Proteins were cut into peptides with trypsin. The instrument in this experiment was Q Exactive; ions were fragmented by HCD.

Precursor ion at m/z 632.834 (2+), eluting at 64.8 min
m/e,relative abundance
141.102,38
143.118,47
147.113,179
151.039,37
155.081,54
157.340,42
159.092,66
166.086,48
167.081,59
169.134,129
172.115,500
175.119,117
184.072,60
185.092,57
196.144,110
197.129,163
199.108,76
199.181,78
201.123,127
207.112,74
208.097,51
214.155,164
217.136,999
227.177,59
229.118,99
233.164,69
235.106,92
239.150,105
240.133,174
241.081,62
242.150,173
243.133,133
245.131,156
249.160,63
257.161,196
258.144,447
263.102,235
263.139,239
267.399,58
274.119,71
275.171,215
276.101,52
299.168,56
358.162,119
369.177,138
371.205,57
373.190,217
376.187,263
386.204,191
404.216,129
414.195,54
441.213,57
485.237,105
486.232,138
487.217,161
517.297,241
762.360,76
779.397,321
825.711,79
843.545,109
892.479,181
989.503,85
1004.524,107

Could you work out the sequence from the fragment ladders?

The neutral mass is 1263.653 Da for the 2+ precursor at m/z 632.834.

In the y series, reading runs from the C-terminus and begins at water plus a proton (19.018):
y1 147.113: +128.095 = K
y2 275.171: +128.058 = Q
y3 404.216: +129.045 = E
y4 517.297: +113.081 = L/I
y6 779.397: +262.100 = a gap that may be D + F, or M + M (this step gives no order)
y7 892.479: +113.082 = L/I
What is left from the last y ion to MH+: 372.18 = residues left unassigned

With a proton (1.007) as the starting point, the b ladder from the N-terminus reads:
b2 245.131: +244.124 = a gap that may be F + P, or L/I + M (this step gives no order)
b3 373.190: +128.059 = Q

Sequence with mass gaps: [244.124 Da]QL[262.100 Da]LEQK. Read L as L or I.

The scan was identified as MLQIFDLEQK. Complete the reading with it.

ML weighs 244.125, for the gap of 244.124.
FD weighs 262.095, for the gap of 262.100.
Calculated mass 1263.653 Da; observed 1263.653 Da.

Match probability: 0.99
Annotation:
147.113,y1
217.136,a2
245.131,b2
257.161,y2-H2O
258.144,y2-NH3
275.171,y2
358.162,int. DLE
373.190,b3
376.187,int. IFD
386.204,y3-H2O
404.216,y3
517.297,y4
762.360,y6-NH3
779.397,y6
892.479,y7